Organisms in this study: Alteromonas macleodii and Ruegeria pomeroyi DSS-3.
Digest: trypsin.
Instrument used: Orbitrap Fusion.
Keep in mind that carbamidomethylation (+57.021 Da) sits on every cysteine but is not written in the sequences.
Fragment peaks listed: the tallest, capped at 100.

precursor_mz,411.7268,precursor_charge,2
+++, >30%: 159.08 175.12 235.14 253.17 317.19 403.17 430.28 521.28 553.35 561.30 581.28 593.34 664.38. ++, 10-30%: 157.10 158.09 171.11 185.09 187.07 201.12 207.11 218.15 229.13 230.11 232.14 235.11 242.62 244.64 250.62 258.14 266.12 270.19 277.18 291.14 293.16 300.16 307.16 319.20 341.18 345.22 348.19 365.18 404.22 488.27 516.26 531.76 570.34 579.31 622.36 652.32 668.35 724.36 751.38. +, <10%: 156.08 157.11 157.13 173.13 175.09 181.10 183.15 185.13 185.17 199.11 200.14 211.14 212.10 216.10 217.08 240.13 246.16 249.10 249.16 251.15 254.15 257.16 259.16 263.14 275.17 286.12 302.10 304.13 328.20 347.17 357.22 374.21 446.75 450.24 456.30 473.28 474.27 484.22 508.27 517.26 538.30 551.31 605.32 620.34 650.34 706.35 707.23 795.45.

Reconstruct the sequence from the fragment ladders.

The precursor ion at m/z 411.7268 carries charge 2+, so its neutral mass is 821.439 Da.

y-ion ladder, read starting at the C-terminus, from H2O plus a proton (19.018):
y1 175.12: +156.10 = R
y2 246.16: +71.04 = A
y3 317.19: +71.03 = A
y4 430.28: +113.09 = L/I
y5 593.34: +163.06 = Y
y6 664.38: +71.04 = A
Remainder from the last y ion to MH+: 158.07 = tentatively A + S, or G + T, order unknown

b series (read from the N-terminus; start 1.007, a proton):
b2 159.08: +158.07 = tentatively A + S, or G + T, order unknown
b3 230.11: +71.03 = A

From these steps alone: [gap 158.07]AYLAAR. L stands for leucine or isoleucine, which have the same mass.

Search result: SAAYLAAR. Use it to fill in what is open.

Gap 158.07 -> SA (158.069)
Whole peptide: calculated 821.440 Da, measured 821.439.

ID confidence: confident
Peak identities:
y1-H2O+ 157.11
y1-NH3+ 158.09
b2+ 159.08
y1+ 175.12
b3-H2O+ 212.10
y2-NH3+ 229.13
b3+ 230.11
y2+ 246.16
y3-NH3+ 300.16
y3+ 317.19
int. AYL 348.19
y4+ 430.28
y5+ 593.34
y6+ 664.38
Probable second peptide in the scan: VKPSPTVAMTAK, 3+, precursor 410.57. Ions: y2+ 218.15, y3+ 319.20, y4+ 450.24, y5+ 521.28, y6+ 620.34